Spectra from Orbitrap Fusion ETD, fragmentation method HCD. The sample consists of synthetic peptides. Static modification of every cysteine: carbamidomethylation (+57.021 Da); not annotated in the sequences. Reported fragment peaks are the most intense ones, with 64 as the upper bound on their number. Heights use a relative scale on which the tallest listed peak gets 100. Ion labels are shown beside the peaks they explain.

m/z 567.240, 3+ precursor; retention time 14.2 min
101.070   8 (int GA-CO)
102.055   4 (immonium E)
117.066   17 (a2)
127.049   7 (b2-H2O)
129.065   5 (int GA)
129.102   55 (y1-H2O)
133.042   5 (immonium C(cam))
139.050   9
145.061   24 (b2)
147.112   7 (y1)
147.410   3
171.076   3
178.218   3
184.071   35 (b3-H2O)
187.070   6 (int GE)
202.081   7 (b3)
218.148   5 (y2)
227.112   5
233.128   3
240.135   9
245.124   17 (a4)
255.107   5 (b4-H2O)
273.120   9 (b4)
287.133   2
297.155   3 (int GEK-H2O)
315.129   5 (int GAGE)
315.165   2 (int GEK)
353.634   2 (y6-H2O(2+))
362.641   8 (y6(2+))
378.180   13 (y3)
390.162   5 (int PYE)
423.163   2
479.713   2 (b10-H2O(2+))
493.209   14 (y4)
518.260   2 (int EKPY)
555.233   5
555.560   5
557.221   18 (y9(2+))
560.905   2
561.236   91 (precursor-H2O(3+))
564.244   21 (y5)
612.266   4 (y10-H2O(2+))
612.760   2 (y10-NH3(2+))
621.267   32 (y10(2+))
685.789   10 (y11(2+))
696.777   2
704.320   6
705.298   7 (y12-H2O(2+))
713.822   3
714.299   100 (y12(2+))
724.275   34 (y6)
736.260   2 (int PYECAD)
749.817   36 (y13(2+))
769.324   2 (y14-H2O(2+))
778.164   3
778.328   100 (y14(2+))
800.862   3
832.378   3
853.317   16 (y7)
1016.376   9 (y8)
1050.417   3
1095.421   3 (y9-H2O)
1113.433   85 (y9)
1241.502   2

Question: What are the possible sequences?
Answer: GSGAGEKPYECADCAK 99%

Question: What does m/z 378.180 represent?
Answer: m/z 378.180 is y3: the last 3 residues (CAK), charge 1+.